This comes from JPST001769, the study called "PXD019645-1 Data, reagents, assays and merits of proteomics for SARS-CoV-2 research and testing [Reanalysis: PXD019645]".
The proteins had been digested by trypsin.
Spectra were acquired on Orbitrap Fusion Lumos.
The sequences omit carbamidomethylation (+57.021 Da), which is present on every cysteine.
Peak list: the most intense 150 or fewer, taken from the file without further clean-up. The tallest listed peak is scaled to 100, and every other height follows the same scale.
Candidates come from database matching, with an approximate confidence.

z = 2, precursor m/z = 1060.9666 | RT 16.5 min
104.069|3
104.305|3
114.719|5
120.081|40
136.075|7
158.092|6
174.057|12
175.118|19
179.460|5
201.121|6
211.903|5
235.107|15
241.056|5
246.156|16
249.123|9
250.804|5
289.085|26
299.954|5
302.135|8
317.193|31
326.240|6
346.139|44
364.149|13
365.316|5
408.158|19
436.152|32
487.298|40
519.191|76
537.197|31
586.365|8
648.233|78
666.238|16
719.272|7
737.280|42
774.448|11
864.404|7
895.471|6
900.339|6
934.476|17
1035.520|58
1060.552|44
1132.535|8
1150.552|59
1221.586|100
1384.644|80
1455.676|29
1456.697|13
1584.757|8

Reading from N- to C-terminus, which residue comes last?
Residue: arginine (R).

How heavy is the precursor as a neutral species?
2119.919 Da, calculated as (m/z − 1.00728) × 2.

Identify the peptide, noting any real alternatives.
[Acetyl]-MDFTEAYADTCSTVGLAAR
Conf.: 99%

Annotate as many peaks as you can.
120.081 F immonium, 136.075 Y immonium, 158.092 y(1)-NH3, 174.057 b(1), 175.118 y(1), 201.121 internal-TV, 235.107 internal-AY, 246.156 y(2), 249.123 internal-FT, 289.085 b(2), 302.135 internal-TEA, 317.193 y(3), 346.139 internal-DFT-H2O, 364.149 internal-DFT, 408.158 a(3), 436.152 b(3), 487.298 y(5), 519.191 b(4)-H2O, 537.197 b(4), 586.365 y(6), 648.233 b(5)-H2O, 666.238 b(5), 719.272 b(6)-H2O, 737.280 b(6), 774.448 y(8), 900.339 b(7), 934.476 y(9), 1035.520 y(10), 1132.535 y(11)-H2O, 1150.552 y(11), 1221.586 y(12), 1384.644 y(13), 1455.676 y(14)

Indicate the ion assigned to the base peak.
m/z 1221.586 corresponds to y(12), i.e. the last 12 residues (ADTCSTVGLAAR), charge 1+.